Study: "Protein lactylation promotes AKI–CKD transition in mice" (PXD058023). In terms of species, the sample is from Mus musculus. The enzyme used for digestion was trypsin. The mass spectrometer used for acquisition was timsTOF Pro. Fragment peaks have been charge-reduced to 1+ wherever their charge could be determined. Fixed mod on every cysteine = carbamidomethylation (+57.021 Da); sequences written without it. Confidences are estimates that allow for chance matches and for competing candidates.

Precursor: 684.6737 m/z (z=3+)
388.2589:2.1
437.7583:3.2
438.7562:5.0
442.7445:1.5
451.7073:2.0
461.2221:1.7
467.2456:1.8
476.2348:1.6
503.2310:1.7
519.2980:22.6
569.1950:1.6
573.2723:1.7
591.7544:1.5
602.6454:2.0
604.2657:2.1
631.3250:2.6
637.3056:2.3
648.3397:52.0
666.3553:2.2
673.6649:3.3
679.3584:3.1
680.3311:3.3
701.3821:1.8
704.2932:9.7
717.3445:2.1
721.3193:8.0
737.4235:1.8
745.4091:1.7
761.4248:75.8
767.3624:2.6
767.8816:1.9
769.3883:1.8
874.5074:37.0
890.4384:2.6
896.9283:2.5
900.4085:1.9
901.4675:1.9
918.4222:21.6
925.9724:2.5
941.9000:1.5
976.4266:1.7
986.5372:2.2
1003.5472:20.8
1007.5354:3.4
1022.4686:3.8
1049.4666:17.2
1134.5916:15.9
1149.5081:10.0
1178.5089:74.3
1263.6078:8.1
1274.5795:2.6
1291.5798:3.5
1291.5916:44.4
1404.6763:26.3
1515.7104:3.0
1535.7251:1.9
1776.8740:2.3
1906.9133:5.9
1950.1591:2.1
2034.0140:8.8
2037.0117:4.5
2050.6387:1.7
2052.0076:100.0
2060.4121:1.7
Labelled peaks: 388.26 (y3 +QLK), 519.30 (y4 +M), 648.34 (y5 +E), 761.42 (y6 +L), 874.51 (y7 +I), 437.76 (y7^2+), 1003.55 (y8 +E), 1134.59 (y9 +M), 704.29 (b6), 918.42 (b7 +K(hib)), 1049.47 (b8 +M), 1178.51 (b9 +E), 1291.59 (b10 +I), 1404.68 (b11 +L), 767.36 (b12^2+ +E), 666.36 (y10-17^2+), 900.41 (b7-18), 1515.71 (b12-18), 2052.01 (precursor), 604.27 (int EEK(hib)M)
Peptide call: AMKDEEK(hib)MEILEMQLK
Chance of being right: 90%
Other candidates: n/a
Modifications: hydroxyisobutyrylation on K7; Molecular formula: C87H150N20O30S3; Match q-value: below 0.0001; Protein match: Tropomyosin alpha-4 chain (Tpm4, Q6IRU2); Location: 98-113; Protein's organism: Mus musculus; Order taken from the database: A1-E6, Q14-K16